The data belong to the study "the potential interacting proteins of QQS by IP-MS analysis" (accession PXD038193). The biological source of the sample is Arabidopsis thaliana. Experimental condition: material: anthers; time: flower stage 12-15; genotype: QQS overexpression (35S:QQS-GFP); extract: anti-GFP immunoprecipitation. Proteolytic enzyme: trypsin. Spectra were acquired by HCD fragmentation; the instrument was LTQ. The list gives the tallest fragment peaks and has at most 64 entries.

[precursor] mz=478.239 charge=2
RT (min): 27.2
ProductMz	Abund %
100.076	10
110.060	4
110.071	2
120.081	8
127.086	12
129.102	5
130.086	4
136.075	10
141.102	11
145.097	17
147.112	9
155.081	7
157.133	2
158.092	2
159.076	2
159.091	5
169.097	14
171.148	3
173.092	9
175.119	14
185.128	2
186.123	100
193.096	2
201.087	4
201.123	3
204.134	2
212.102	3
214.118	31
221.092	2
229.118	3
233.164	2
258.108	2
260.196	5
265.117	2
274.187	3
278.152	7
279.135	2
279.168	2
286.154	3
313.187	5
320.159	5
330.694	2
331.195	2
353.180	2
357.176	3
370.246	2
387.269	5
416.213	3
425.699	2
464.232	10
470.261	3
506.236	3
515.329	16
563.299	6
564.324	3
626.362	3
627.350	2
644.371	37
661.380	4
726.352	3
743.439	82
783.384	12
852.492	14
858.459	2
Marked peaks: 129.102 is y1-H2O+, 130.086 is y1-NH3+, 136.075 is immonium Y, 145.097 is a2+, 147.112 is y1+, 155.081 is b2-H2O+, 159.091 is immonium W, 173.092 is b2+, 212.102 is b3-H2O+, 278.152 is y2+, 464.232 is y3+, 563.299 is y4+, 783.384 is y6+
Top hit: ATGYVWMK
Estimated confidence: 99%
Modifications: none
Theoretical neutral mass: 954.4633 Da
Share of listed intensity explained: 18%
Cleavages seen: 5 of 7
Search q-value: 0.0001
From protein: T19F6.7 protein (T19F6.7, O22978)
Position in protein: 56-63
Apparently also in the isolation window: NVVEQLVR, charge 2, m/z 478.78; its peaks: 175.119 is y1+, 214.118 is b2+, 274.187 is y2+, 313.187 is b3+, 387.269 is y3+, 515.329 is y4+, 644.371 is y5+, 743.439 is y6+